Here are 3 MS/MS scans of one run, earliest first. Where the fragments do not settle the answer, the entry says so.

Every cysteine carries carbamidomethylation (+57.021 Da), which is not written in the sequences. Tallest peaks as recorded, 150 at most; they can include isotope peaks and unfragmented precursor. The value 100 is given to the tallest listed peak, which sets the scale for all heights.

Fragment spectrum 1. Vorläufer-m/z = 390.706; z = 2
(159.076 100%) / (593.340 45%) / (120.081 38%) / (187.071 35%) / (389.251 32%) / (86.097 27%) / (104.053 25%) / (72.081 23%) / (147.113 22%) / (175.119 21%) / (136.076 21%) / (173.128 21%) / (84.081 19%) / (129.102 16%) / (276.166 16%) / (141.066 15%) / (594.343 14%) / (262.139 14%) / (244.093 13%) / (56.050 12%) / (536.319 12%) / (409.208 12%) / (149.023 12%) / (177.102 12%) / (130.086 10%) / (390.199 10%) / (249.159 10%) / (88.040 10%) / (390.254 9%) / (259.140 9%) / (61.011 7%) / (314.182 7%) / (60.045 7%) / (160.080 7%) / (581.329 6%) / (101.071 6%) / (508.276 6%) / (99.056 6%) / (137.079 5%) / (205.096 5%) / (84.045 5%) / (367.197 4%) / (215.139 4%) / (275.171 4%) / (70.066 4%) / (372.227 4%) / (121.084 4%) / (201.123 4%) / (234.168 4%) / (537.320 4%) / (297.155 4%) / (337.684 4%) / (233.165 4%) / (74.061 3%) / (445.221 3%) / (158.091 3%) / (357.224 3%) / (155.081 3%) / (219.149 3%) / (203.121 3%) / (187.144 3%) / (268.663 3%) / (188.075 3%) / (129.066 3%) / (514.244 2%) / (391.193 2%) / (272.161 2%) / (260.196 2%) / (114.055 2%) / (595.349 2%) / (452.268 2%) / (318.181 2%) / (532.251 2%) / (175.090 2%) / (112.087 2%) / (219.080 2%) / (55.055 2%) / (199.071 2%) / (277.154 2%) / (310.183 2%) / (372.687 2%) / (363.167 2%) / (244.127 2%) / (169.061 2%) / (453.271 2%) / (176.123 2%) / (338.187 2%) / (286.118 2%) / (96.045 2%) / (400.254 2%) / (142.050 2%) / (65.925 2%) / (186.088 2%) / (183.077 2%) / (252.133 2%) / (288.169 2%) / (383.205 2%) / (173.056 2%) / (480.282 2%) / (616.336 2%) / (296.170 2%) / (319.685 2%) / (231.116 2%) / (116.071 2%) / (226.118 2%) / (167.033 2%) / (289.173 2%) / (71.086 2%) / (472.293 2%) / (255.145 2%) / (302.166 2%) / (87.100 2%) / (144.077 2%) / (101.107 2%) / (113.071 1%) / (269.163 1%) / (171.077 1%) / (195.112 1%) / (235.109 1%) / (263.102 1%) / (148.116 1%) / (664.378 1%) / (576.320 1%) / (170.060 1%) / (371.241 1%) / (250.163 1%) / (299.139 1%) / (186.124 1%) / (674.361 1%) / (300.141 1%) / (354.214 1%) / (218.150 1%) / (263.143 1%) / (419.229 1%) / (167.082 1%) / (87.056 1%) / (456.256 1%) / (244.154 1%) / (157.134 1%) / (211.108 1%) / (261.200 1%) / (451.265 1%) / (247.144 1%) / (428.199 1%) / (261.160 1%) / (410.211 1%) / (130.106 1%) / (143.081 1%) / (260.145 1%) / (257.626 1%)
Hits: {"DAGFLTR via the M+1 peak": "likely"}
Fragment matches: 74.06: T immonium | 86.10: L/I immonium | 87.10: L/I immonium M+1 | 88.04: a1 | 101.07: int AG-CO | 112.09: R-NH3 immonium | 120.08: F immonium | 121.08: F immonium M+1 | 129.07: int AG | 158.09: y1-NH3 | 159.08: a2 | 160.08: a2 M+1 | 169.06: b2-H2O | 175.12: y1 | 176.12: y1 M+1 | 177.10: int GF-CO | 187.07: b2 | 187.14: int LT-CO | 188.08: b2 M+1 | 205.10: int GF | 215.14: int LT | 233.17: int FL-CO | 244.09: b3 | 259.14: y2-NH3 | 260.15: y2-NH3 M+1 | 261.16: int FL | 268.66: y4++ | 269.16: y4++ M+1 | 276.17: y2 | 288.17: y5-H2O++ | 318.18: int GFL | 371.24: y3-H2O | 372.23: y3-NH3 | 419.23: int GFLT | 536.32: y4 | 537.32: y4 M+1 | 593.34: y5 | 594.34: y5 M+1 | 595.35: y5 M+2 | 664.38: y6

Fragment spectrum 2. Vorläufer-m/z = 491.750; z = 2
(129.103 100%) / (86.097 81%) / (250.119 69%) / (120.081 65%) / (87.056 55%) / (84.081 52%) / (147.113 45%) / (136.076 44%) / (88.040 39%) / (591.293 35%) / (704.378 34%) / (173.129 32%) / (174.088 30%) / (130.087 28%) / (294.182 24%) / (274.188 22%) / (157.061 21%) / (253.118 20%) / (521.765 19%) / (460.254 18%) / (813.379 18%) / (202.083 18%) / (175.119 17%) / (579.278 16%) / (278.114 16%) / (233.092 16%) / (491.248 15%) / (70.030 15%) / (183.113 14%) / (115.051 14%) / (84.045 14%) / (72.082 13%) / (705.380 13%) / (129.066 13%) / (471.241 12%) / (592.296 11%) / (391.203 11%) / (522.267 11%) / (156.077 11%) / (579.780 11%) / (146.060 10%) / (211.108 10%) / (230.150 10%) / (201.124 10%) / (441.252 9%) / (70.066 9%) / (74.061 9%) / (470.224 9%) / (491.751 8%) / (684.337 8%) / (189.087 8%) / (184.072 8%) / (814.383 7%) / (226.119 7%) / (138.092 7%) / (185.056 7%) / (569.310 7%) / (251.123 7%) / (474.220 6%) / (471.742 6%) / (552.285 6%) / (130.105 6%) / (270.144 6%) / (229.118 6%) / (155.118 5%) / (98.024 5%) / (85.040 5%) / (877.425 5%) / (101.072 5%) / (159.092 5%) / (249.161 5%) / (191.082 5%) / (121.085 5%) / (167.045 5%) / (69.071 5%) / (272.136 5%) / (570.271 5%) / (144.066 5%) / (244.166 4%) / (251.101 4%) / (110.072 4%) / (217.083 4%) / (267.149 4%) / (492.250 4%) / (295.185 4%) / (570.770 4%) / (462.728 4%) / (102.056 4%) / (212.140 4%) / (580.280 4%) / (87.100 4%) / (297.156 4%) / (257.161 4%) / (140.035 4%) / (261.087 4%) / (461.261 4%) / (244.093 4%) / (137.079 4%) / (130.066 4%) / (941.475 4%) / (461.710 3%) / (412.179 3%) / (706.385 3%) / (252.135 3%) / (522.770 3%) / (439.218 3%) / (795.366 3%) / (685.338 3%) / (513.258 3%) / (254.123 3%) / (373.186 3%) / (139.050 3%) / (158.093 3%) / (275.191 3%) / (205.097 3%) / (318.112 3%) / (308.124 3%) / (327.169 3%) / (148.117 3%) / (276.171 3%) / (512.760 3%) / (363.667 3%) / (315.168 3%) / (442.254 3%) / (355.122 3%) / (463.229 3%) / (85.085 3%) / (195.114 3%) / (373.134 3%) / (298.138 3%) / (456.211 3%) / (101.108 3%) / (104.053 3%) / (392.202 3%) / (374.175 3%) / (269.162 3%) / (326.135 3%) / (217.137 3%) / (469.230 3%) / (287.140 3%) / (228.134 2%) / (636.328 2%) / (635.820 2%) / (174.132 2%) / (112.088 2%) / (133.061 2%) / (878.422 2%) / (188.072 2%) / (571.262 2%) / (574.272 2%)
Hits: {"NYLMGEVR via the M+1 peak": "very likely"}
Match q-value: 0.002
Fragment matches: 72.08: V immonium | 84.05: E-H2O immonium | 86.10: L/I immonium | 87.06: a1 | 87.10: L/I immonium M+1 | 102.06: E immonium | 104.05: M immonium | 112.09: R-NH3 immonium | 136.08: Y immonium | 137.08: Y immonium M+1 | 158.09: y1-NH3 | 175.12: y1 | 250.12: a2 | 251.12: a2 M+1 | 257.16: y2-NH3 | 261.09: b2-NH3 | 274.19: y2 | 275.19: y2 M+1 | 278.11: b2 | 318.11: int MGE | 373.19: b3-H2O | 374.18: b3-NH3 | 391.20: b3 | 460.25: y4 | 461.26: y4 M+1 | 491.25: precursor++ | 491.75: precursor++ M+1 | 492.25: precursor++ M+2 | 574.27: y5-NH3 | 591.29: y5 | 592.30: y5 M+1 | 704.38: y6 | 705.38: y6 M+1 | 706.39: y6 M+2

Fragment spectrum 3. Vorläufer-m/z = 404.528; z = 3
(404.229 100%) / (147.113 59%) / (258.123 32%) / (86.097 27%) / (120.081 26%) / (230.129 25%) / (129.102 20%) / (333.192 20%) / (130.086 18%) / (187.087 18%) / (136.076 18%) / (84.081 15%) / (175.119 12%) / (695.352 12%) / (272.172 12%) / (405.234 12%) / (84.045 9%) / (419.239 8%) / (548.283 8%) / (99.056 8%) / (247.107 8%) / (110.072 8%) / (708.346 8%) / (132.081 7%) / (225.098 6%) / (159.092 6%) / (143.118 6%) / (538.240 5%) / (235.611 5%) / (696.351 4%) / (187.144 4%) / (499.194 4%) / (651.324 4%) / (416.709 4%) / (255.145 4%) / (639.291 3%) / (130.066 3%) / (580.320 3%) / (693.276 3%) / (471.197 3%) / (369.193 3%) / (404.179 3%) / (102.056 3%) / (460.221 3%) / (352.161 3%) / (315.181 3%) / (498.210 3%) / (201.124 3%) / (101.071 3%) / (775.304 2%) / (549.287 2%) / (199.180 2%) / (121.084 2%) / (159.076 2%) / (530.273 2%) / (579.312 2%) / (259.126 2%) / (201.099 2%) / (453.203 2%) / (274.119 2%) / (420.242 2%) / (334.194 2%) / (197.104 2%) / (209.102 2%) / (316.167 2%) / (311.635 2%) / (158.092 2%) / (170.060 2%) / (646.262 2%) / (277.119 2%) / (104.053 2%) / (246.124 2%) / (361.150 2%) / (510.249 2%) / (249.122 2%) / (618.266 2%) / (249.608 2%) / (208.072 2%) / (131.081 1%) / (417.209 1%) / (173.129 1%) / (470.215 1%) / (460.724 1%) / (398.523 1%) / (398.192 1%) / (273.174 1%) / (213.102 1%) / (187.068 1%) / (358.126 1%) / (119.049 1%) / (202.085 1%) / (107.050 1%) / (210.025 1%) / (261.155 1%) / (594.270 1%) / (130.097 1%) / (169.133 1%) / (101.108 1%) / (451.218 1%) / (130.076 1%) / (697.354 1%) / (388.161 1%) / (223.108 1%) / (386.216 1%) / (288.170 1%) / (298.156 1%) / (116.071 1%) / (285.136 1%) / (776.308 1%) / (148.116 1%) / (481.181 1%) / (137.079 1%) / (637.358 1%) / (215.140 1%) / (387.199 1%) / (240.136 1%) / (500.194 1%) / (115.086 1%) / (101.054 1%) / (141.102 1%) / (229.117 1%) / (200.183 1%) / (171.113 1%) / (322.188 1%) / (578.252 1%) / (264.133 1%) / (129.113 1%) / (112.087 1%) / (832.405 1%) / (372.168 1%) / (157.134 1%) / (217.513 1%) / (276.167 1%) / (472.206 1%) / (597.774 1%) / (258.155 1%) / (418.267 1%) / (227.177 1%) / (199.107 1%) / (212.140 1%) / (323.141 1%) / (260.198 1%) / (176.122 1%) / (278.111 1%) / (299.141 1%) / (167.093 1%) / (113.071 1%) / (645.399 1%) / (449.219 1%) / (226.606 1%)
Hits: {"QYSHFEFPR via the M+1 peak": "near certain"}
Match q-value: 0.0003
Fragment matches: 84.05: E-H2O immonium | 101.07: a1 | 102.06: E immonium | 110.07: H immonium | 112.09: R-NH3 immonium | 120.08: F immonium | 121.08: F immonium M+1 | 129.11: R immonium | 136.08: Y immonium | 137.08: Y immonium M+1 | 158.09: y1-NH3 | 175.12: y1 | 176.12: y1 M+1 | 249.61: b4-H2O++ | 255.15: y2-NH3 | 264.13: a2 | 272.17: y2 | 273.17: y2 M+1 | 274.12: b2-H2O | 323.14: b5-H2O++ | 361.15: b3-H2O | 372.17: int SHF | 388.16: int YSH | 398.19: precursor-H2O+++ | 398.52: precursor-H2O+++ M+1 | 416.71: y6++ | 417.21: y6++ M+1 | 419.24: y3 | 420.24: y3 M+1 | 451.22: y7-H2O++ | 460.22: y7++ | 460.72: y7++ M+1 | 498.21: b4-H2O | 499.19: b4-NH3 | 500.19: b4-NH3 M+1 | 530.27: y4-H2O | 548.28: y4 | 549.29: y4 M+1 | 646.26: b5-NH3 | 695.35: y5 | 696.35: y5 M+1 | 697.35: y5 M+2 | 775.30: b6-NH3 | 776.31: b6-NH3 M+1 | 832.41: y6

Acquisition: The material is from Segatella baroniae B14. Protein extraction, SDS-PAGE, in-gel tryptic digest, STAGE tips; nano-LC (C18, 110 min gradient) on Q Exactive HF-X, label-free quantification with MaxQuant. Experimental condition: strain: B14; material: cells; medium: M2-B. Proteolysis was carried out with trypsin. Fragmentation type: HCD.